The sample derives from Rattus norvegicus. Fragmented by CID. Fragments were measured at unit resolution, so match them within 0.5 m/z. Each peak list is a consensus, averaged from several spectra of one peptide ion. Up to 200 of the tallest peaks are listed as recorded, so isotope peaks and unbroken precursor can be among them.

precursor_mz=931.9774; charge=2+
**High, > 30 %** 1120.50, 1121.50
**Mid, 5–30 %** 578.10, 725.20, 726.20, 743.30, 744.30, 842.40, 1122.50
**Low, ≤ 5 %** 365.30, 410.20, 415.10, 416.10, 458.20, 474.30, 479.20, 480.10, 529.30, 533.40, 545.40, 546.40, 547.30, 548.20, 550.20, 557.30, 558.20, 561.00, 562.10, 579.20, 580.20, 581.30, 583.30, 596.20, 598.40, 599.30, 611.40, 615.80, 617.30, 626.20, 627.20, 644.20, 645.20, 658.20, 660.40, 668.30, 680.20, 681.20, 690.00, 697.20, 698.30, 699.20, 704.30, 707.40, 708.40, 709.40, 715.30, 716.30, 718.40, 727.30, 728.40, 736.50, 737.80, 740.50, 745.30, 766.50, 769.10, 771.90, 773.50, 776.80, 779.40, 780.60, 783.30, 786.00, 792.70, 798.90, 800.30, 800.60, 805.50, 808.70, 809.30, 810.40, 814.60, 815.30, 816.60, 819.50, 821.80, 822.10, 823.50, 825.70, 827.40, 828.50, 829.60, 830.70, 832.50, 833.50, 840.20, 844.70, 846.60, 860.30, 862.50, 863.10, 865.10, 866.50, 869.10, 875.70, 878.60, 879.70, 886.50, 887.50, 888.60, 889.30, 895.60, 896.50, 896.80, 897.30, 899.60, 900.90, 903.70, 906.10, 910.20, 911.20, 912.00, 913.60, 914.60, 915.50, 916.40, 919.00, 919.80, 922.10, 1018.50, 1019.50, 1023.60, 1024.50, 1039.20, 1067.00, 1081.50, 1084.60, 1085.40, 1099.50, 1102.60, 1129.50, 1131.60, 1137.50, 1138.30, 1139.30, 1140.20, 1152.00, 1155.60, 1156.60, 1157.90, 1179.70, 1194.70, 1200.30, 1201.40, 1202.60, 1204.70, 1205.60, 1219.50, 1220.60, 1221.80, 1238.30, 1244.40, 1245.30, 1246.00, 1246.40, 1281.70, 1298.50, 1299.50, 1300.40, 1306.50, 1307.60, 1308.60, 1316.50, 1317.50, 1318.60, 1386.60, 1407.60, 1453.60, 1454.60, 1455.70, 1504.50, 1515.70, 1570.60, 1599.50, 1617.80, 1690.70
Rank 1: VFYFSVPPFAYADIAR
Estimated probability: 90%
Elemental formula: C93H127N19O22
Order taken from the database: V1-F4, P7-R16
Fragment assignments: b5-18 (626.20), b5-18 isotope (627.20), b5 (644.20), b5 isotope (645.20), b6-18 (725.20), b6-18 isotope (726.20), b6 (743.30), b6 isotope (744.30), y10 (1120.50), y10 isotope (1121.50), y11 (1219.50), y11 isotope (1220.60), y12 (1306.50), y12 isotope (1307.60)